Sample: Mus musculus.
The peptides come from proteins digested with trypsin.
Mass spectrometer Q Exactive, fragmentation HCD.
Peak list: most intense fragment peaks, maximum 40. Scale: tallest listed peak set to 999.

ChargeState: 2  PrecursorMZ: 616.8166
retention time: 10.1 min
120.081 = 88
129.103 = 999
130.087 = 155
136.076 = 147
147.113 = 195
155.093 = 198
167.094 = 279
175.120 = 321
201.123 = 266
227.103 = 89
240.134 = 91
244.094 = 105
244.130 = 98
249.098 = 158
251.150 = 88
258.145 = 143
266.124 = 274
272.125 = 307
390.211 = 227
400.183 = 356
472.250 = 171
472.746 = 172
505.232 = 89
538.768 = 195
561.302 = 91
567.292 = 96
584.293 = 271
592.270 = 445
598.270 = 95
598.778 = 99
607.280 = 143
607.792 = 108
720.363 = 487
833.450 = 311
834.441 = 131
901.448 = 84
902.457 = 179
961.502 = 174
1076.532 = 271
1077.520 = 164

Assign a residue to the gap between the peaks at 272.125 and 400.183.
Observed 128.058, residue mass 128.059, matched to glutamine (Q).

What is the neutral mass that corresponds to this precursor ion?
(m/z − 1.00728) × 2 = 1231.619 Da.

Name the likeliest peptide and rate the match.
[+57.0215]-VDQLKSDQSR
Match probability: 0.90

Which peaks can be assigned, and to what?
[(129.103, "a1"), (175.120, "y1"), (244.094, "DQ internal"), (244.130, "a2"), (272.125, "b2"), (390.211, "y3"), (400.183, "b3"), (472.250, "y8-H2O²⁺"), (472.746, "y8-NH3²⁺"), (505.232, "y4"), (538.768, "y9²⁺"), (592.270, "y5"), (720.363, "y6"), (833.450, "y7"), (961.502, "y8"), (1076.532, "y9")]

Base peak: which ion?
The ion a1 gives the peak at m/z 129.103; it corresponds to the first residue (V), charge 1+, minus CO.

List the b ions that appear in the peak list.
b2 and b3.

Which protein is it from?
Keratin, type II cytoskeletal 1 (KRT1, P04264, Homo sapiens), residues 242 to 251.